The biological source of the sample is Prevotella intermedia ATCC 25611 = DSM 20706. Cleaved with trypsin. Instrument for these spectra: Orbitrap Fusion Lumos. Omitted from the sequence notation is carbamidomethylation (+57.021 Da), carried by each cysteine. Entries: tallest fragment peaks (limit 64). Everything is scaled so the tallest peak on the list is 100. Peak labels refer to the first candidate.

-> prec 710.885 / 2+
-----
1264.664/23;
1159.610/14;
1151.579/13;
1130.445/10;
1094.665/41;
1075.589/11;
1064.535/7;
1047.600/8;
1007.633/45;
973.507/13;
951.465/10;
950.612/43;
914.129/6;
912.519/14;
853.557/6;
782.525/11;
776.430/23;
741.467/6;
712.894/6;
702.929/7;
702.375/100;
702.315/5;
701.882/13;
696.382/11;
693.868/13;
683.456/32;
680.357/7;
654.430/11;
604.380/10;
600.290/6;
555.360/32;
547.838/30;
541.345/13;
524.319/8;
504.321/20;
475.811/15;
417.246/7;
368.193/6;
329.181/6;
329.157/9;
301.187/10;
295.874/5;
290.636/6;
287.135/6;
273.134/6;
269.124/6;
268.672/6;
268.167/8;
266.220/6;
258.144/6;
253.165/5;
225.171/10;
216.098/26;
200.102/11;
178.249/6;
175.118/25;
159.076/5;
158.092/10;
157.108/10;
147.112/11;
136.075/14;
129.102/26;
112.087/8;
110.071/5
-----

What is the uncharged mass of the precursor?
From (m/z − 1.00728) × 2 we get 1419.755 Da.

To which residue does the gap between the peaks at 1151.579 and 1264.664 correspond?
Observed difference: 113.085. Matching residue: leucine or isoleucine (L/I). Residue mass: 113.084.

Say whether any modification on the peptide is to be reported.
No modifications to list.

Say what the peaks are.
y1 +R 175.118, y9 951.465, y11 +SI 1151.579, y12 +L 1264.664, b5 541.345, b6 +L 654.430, b7 +S 741.467, b9 +GN 912.519, b10 +Y 1075.589, y1-H2O 157.108, y1-NH3 158.092, y3-NH3 329.157, b2-NH3 253.165, b5-NH3 524.319, a10 1047.600, precursor-H2O++ 701.882, precursor-NH3++ 702.375, LSG internal 258.144, ALSG internal 329.181, R-NH3 immonium 112.087, Y immonium 136.075

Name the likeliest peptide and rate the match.
RLSIALSGNYNGR (very strong)